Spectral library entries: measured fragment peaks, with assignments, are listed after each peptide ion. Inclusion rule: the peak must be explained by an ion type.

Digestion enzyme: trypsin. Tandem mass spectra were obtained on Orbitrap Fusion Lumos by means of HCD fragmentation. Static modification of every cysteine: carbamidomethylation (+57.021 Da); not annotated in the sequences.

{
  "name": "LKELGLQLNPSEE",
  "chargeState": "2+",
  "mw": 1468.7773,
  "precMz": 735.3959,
  "mz": [101.071, 102.055, 148.061, 242.187, 259.093, 277.104, 284.198, 296.125, 314.136, 371.230, 443.179, 461.190, 575.233, 654.421, 782.479, 895.563, 1009.607],
  "I": [11.56, 11.30, 16.44, 16.21, 49.98, 12.81, 18.76, 18.19, 19.10, 14.89, 17.37, 100.00, 12.02, 15.17, 16.46, 13.87, 38.40],
  "label": ["immonium Q", "immonium E", "y1", "b2", "y2-H2O", "y2", "int LGL", "int PSE-H2O", "int PSE", "b3", "y4-H2O", "y4", "y5", "b6", "b7", "b8", "b9"]
}
Match probability: 99%

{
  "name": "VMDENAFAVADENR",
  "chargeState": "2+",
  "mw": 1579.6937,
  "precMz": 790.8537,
  "mz": [104.053, 120.081, 175.120, 203.122, 231.117, 244.094, 245.078, 247.076, 289.163, 315.131, 346.145, 359.121, 376.119, 418.206, 430.159, 475.187, 533.234, 572.204, 604.271, 643.243, 660.268, 703.339, 774.376, 921.444, 992.482, 1106.524, 1235.568, 1350.595],
  "I": [4.87, 7.68, 15.67, 57.03, 13.87, 6.09, 16.28, 9.38, 22.31, 5.21, 21.59, 16.13, 10.57, 31.64, 16.32, 5.11, 20.92, 12.03, 67.33, 8.36, 11.69, 57.13, 92.09, 100.00, 38.87, 28.98, 9.04, 23.88],
  "label": ["immonium M", "immonium F", "y1", "a2", "b2", "int EN", "int DE", "int MD", "y2", "int ENA", "b3", "int DEN", "int MDE", "y3", "int DENA", "b4", "y4", "b5-NH3", "y5", "b6-NH3", "b6", "y6", "y7", "y8", "y9", "y10", "y11", "y12"]
}
Match probability: 99%

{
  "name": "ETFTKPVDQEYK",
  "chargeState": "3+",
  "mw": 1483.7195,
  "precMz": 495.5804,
  "mz": [101.071, 102.055, 120.081, 129.103, 130.087, 136.076, 147.113, 203.103, 213.088, 310.178, 439.719, 503.767, 550.255, 554.291, 567.281, 627.826, 682.308, 763.369, 878.430],
  "I": [8.34, 14.79, 76.51, 100.00, 18.92, 60.40, 35.13, 7.29, 10.00, 14.98, 10.27, 17.96, 7.42, 10.89, 9.56, 16.27, 16.43, 9.91, 49.27],
  "label": ["immonium Q", "a1", "immonium F", "y1-H2O", "y1-NH3", "immonium Y", "y1", "a2", "b2-H2O", "y2", "y7^2", "y8^2", "y4-NH3", "y9^2", "y4", "y10^2", "y5", "y6-H2O", "y7"]
}
Match probability: 99%

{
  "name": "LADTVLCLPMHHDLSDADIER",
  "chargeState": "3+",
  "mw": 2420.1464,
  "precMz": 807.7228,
  "mz": [110.072, 157.134, 159.077, 175.120, 185.129, 187.072, 217.083, 243.135, 270.109, 288.120, 300.157, 383.194, 401.205, 417.248, 472.279, 482.263, 500.274, 603.312, 768.352, 824.893, 904.910, 918.455, 961.451, 1010.986, 1011.490, 1059.503, 1061.509, 1119.023, 1170.541],
  "I": [11.55, 34.93, 30.67, 16.97, 26.42, 14.06, 10.56, 11.19, 10.82, 23.68, 24.50, 17.71, 24.32, 13.91, 11.13, 19.17, 19.30, 13.54, 56.62, 22.56, 55.91, 10.95, 100.00, 25.78, 45.42, 11.92, 21.35, 31.86, 13.43],
  "label": ["immonium H", "a2", "int AD-CO", "y1", "b2", "int AD", "int DT", "int IE", "int ADT-H2O", "int ADT", "b3", "b4-H2O", "b4", "y3", "a5", "b5-H2O", "b5", "y5", "y13^2", "y14^2", "y15^2", "y8", "y16^2", "y17^2", "y17^2 iso1", "b19^2", "y18^2", "y19^2", "y10"]
}
Match probability: 99%

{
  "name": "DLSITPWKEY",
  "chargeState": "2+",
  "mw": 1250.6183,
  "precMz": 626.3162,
  "mz": [102.055, 136.076, 159.092, 182.082, 187.145, 197.129, 201.124, 215.140, 229.119, 256.146, 284.141, 293.115, 298.141, 302.172, 315.183, 316.152, 411.226, 412.236, 439.221, 513.283, 530.284, 541.279, 722.354, 805.390, 823.402, 936.488, 1023.519],
  "I": [5.54, 31.64, 17.14, 14.18, 4.77, 5.99, 100.00, 9.77, 30.10, 4.69, 17.37, 11.38, 37.74, 9.60, 6.21, 28.27, 13.28, 24.89, 21.24, 10.81, 8.40, 13.89, 50.44, 5.03, 35.96, 6.23, 15.64],
  "label": ["immonium E", "immonium Y", "immonium W", "y1", "int IT-CO", "int IT-H2O", "a2", "int IT", "b2", "int PW-CO", "int PW", "y2-H2O", "b3-H2O", "int SIT", "int WK", "b3", "b4-H2O", "int PWK", "y3", "int TPWK", "b5", "int PWKE", "y5", "y6-H2O", "y6", "y7", "y8"]
}
Match probability: 99%